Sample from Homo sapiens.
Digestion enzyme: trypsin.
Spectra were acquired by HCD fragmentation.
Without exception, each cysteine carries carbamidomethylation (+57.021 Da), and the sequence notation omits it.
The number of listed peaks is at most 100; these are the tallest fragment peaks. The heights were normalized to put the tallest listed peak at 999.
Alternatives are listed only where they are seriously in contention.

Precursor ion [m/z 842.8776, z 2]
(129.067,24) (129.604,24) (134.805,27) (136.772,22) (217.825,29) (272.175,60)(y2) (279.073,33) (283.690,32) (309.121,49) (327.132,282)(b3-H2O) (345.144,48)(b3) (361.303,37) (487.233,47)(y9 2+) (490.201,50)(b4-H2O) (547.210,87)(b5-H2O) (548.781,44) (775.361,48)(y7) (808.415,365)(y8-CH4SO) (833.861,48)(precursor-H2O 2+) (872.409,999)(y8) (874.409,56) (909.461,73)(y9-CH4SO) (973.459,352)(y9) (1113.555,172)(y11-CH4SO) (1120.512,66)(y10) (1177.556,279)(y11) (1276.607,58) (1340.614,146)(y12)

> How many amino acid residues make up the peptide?
Residues: 15.

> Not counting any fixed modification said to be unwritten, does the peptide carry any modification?
Yes. On the peptide: oxidation on M13.

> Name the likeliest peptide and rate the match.
ESQYGFTPGNGQM(+15.99)PR
Assignment confidence: 99%

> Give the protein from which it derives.
UDP-N-acetylglucosamine transferase subunit ALG13 (ALG13, Q9NP73), residues 712 to 726.